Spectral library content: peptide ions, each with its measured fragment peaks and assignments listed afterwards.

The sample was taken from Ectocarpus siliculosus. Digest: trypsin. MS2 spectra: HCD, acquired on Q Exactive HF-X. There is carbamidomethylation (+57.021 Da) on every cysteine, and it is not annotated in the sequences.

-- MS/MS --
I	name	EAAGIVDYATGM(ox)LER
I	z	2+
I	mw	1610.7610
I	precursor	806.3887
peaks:
120.081	55,
129.103	53,
136.076	169 [Imm-Y],
143.118	118,
171.113	201,
173.092	80 [a2],
175.119	305 [y1],
185.165	58,
199.180	521,
201.087	159 [b2],
213.159	64,
215.106	48,
227.175	1000,
242.150	70 [internal-AGI],
254.113	100 [b3-H2O],
284.196	85,
285.193	57,
288.203	180,
300.156	94,
311.135	141 [b4-H2O],
314.171	60,
326.243	277,
329.145	167 [b4],
387.271	116,
396.226	109,
397.280	76,
413.239	60,
414.240	156,
424.218	81 [b5-H2O],
442.229	79 [b5],
587.387	49,
588.393	52,
621.302	56 [y5],
701.432	92,
702.435	119,
722.350	95 [y6],
724.360	97,
729.387	58 [y7-CH4SO],
793.385	107 [y7],
892.452	69 [y8-CH4SO],
913.512	133,
914.513	284,
956.454	115 [y8],
970.531	187,
971.533	373,
1007.477	133 [y9-CH4SO],
1068.552	59,
1069.557	65,
1071.476	201 [y9],
1084.575	109,
1085.576	344,
1086.580	362,
1106.550	182 [y10-CH4SO],
1170.545	247 [y10],
1197.602	89,
1214.621	184,
1215.623	258,
1268.640	63,
1269.633	78,
1284.653	73,
1285.657	280,
1286.661	450,
1384.729	67,
1385.727	153
How sure: high, 99%

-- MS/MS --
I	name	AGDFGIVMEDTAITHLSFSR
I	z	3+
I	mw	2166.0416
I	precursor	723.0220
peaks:
157.134	309 [internal-AI-CO],
171.113	239 [internal-GI],
175.119	387 [y1],
183.149	222,
185.129	318 [internal-AI],
185.165	223,
197.128	265,
199.181	400,
201.124	189 [internal-LS],
203.121	281 [internal-VM-CO],
227.175	319,
231.118	255 [internal-VM],
235.108	527 [internal-SF],
244.093	908 [b3],
262.151	317 [y2],
263.102	395 [internal-DF],
270.182	250 [internal-GIV],
298.211	226,
320.124	225 [internal-GDF],
334.140	327,
363.166	192,
393.142	205,
403.159	279,
448.181	419 [b5],
496.252	472 [y4],
516.250	229,
533.276	257 [a6],
561.265	227 [b6],
609.337	345 [y5],
624.331	237 [y11^2+],
676.286	197,
688.847	317 [y12^2+],
746.395	466 [y6],
754.365	617 [y13^2+],
795.369	273,
803.895	576 [y14^2+],
813.382	405,
814.379	467,
847.445	1000 [y7],
860.437	360 [y15^2+],
889.456	258,
892.491	583,
894.480	195,
912.457	373,
913.448	419,
918.414	351,
919.405	233,
924.409	252,
925.404	298,
960.533	548 [y8],
963.519	273,
991.451	352,
1009.461	264,
1025.529	196,
1026.541	238,
1031.568	435 [y9],
1032.585	206,
1072.475	389,
1113.563	223,
1132.621	276 [y10],
1173.519	264,
1247.635	343 [y11],
1376.685	299 [y12],
1507.711	186 [y13]
How sure: high, 99%